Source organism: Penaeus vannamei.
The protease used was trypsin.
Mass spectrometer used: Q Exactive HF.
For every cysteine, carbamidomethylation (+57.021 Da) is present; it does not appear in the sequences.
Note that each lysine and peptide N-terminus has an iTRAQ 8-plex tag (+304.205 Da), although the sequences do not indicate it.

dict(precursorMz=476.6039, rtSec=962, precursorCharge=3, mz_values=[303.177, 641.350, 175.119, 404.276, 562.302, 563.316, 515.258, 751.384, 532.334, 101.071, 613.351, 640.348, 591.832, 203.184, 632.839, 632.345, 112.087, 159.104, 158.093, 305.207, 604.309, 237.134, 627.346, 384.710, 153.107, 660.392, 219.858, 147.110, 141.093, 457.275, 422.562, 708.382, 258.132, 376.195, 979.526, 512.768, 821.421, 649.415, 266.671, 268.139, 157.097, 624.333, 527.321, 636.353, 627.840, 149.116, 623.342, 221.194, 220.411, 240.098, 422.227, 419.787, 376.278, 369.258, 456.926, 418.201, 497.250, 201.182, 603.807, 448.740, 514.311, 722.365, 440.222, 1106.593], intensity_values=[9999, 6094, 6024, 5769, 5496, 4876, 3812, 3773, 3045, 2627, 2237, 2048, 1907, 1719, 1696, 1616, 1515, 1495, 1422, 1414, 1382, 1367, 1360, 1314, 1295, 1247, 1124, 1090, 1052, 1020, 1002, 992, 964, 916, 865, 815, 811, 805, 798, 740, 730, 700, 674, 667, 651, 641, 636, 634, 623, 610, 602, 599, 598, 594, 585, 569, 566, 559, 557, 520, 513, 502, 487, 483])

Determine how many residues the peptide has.
10 amino acid residues.

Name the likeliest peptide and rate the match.
VQQPRPDGAR
Conf.: 0.99
Not ruled out: none

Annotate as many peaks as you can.
101.071 → imm(Q)
112.087 → imm(R-NH3)
158.093 → y1-NH3
175.119 → y1
258.132 → y5++
303.177 → y3
376.195 → y7-NH3++
384.710 → y7++
404.276 → b1
418.201 → y4
440.222 → y8-NH3++
448.740 → y8++
457.275 → b5++
497.250 → y5-H2O
512.768 → y9++
515.258 → y5
532.334 → b2
563.316 → b7++
591.832 → b8++
627.346 → b9++
660.392 → b3
751.384 → y7-NH3

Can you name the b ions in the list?
b1, b2, b3, b5, b7, b8 and b9.

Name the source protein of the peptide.
Uncharacterized protein (C7M84_002119, A0A3R7MDS9), residues 46 to 55 (other genes whose proteins hold it: 1).